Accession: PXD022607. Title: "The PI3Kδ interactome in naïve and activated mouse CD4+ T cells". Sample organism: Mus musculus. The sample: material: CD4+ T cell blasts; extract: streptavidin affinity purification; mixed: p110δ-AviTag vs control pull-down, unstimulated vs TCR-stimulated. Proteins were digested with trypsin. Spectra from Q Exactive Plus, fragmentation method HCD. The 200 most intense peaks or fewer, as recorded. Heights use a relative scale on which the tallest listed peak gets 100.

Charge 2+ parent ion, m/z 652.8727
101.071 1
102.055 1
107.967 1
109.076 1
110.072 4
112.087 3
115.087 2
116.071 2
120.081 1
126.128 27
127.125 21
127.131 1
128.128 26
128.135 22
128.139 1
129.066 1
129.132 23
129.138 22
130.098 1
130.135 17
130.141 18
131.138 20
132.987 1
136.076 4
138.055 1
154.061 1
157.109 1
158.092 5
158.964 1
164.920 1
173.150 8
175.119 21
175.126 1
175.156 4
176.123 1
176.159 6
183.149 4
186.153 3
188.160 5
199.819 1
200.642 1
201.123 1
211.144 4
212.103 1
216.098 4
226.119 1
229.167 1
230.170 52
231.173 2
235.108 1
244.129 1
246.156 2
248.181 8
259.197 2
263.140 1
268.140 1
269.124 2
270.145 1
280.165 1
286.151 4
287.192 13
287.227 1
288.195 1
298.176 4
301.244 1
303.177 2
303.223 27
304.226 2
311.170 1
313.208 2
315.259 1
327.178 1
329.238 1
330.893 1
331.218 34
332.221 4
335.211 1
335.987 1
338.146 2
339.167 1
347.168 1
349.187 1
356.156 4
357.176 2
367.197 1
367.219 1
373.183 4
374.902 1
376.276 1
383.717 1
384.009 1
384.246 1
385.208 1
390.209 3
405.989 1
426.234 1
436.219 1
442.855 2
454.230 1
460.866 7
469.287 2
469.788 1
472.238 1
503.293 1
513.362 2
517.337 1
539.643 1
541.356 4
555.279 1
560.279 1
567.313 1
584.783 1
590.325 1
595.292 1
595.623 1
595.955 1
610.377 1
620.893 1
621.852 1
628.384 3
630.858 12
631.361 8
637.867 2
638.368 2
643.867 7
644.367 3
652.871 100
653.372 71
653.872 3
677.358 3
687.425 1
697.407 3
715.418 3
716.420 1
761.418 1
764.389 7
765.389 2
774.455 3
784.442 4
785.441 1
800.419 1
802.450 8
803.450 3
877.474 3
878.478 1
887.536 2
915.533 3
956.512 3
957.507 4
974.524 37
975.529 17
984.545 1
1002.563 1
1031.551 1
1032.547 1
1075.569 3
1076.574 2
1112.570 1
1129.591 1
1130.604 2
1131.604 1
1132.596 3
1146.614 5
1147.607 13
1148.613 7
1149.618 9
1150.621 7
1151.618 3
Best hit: (+229.16)-TPLSSSLSQR
Probability correct: 99%
Precursor mass error: +0.7 ppm | Matched intensity: 76% | Cleavages seen: 9 of 9 | Protein: Rac GTPase-activating protein 1 (Racgap1, Q9WVM1) | Residues: 585-594 | Protein's organism: Mus musculus | Observed mass: 1303.731 Da | Order taken from the database: none
Fragment matches: 652.871 precursor++, 653.372 precursor++ 13C, 230.170 intact tag, 974.524 y9+, 331.218 b1+, 303.223 a1+, 126.128 reporter ion, 128.128 reporter ion, 129.132 reporter ion, 128.135 reporter ion, 129.138 reporter ion, 175.119 y1+, 127.125 reporter ion, 131.138 reporter ion, 130.141 reporter ion, 130.135 reporter ion, 975.529 y9+ 13C, 802.450 b6+, 643.867 precursor-H2O++, 764.389 y7+, 158.092 y1-NH3+, 373.183 y3-NH3+, 216.098 internal-SQ, 183.149 internal-PL-CO, 541.356 b3+, 957.507 y9-NH3+, 286.151 y2-NH3+, 298.176 internal-PLS, 332.221 b1+ 13C, 784.442 b6-H2O+, 211.144 internal-PL, 628.384 b4+, 644.367 precursor-H2O++ 13C, 803.450 b6+ 13C, 915.533 b7+, 715.418 b5+, 653.872 precursor++ 13C2, 112.087 immonium R-NH3, 877.474 y8+, 677.358 y6+, 956.512 y9-H2O+, 390.209 y3+, 774.455 a6+, 697.407 b5-H2O+, 887.536 a7+, 765.389 y7+ 13C, 513.362 a3+, 231.173 intact tag 13C, 304.226 a1+ 13C, 303.177 y2+, 101.071 immonium Q, 687.425 a5+, 176.123 y1+ 13C, 127.131 reporter ion, 201.123 internal-LS, 878.478 y8+ 13C, 1002.563 b8+, 590.325 y5+, 785.441 b6-H2O+ 13C, 128.139 reporter ion, 472.238 internal-PLSSS, 280.165 internal-PLS-H2O, 716.420 b5+ 13C, 385.208 internal-PLSS, 503.293 y4+, 610.377 b4-H2O+, 157.109 y1-H2O+